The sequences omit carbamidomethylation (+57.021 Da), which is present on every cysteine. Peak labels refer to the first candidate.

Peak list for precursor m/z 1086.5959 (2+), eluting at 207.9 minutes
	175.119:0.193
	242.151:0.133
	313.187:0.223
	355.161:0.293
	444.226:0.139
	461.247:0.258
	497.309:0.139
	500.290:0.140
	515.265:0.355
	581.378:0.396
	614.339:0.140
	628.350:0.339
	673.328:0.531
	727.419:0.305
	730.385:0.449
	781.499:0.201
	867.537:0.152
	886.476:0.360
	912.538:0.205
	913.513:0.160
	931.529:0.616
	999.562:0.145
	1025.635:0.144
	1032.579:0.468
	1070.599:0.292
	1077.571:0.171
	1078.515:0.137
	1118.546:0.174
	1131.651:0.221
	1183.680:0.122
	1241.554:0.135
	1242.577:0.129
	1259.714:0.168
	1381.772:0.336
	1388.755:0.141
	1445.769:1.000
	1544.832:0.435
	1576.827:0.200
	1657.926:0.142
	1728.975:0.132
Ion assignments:
| m/z | ion |
|---|---|
| 931.529 | y8 |
| 1032.579 | y9 |
| 1131.651 | y10 |
| 1259.714 | y11 |
| 1388.755 | y12 |
| 1445.769 | y13 |
| 1544.832 | y14 |
| 1657.926 | y15 |
| 1728.975 | y16 |
| 444.226 | b4 |
| 515.265 | b5 |
| 628.350 | b6 |
| 727.419 | b7 |
| 867.537 | y8-CH4SO |
| 913.513 | y8-H2O |
| 1381.772 | y13-CH4SO |
| 242.151 | internal-LQ |
| 313.187 | internal-ALQ |
Peptide candidates: {"MALQALVGEQVTPSM[+15.9949]LNLLK": 0.90}
PTMs: oxidation on M15 | Molecular formula: C95H166N24O29S2 | Observed mass: 2171.177 Da | Order not shown by the fragments: M1-Q4, P13-K20

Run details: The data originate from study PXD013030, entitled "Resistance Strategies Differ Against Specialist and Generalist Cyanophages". Sample conditions: organism: Synechococcus; treatment: cyanophage infection. Enzyme used for proteolysis: trypsin. Mass spectrometer Q Exactive, fragmentation HCD.